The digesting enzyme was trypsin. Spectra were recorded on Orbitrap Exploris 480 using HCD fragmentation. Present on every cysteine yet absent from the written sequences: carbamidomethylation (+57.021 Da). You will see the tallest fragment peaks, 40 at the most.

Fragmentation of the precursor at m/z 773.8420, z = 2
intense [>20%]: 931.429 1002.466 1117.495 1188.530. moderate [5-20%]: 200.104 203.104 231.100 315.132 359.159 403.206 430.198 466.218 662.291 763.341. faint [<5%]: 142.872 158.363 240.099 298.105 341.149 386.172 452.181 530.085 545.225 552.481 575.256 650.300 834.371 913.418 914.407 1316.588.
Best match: TEQADAPATSGDNNR
Probability correct: 99%
Mods: none | Chemical formula: C59H95N21O28 | Monoisotopic mass: 1545.6655 Da | Precursor error: +2.5 ppm | Share of listed intensity explained: 91% | Bond coverage: 10 of 14 | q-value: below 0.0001 | Measured neutral mass: 1545.669 Da | Order taken from the database: T1-E2, G11-D12, N13-R15
Assignments:
QA internal: 200.104
a2: 203.104
b2: 231.100
QAD internal: 315.132
b3-H2O: 341.149
b3: 359.159
QADA internal: 386.172
y3: 403.206
b4: 430.198
y9²⁺: 466.218
b5: 545.225
y5: 575.256
y6: 662.291
y7: 763.341
y8: 834.371
y9-H2O: 913.418
y9-NH3: 914.407
y9: 931.429
y10: 1002.466
y11: 1117.495
y12: 1188.530
y13: 1316.588